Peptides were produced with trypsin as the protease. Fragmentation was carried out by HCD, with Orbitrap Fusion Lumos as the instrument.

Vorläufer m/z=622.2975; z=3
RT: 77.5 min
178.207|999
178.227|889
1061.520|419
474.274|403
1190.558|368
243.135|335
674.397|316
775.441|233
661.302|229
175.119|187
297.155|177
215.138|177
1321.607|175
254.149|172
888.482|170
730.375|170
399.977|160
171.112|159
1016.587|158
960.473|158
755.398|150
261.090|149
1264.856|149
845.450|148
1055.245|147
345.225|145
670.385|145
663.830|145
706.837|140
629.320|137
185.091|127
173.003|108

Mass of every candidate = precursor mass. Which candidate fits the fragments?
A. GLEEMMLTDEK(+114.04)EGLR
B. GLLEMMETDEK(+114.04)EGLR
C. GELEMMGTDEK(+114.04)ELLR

B
Matches (b and y ions) = 7 for A, 10 for B and 1 for C.

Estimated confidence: 0.99
Annotated peaks: b2 = 171.11 | y1 = 175.12 | y3 = 345.23 | y4 = 474.27 | y10++ = 661.30 | y6 = 845.45 | y7 = 960.47 | y8 = 1061.52 | y9 = 1190.56 | y10 = 1321.61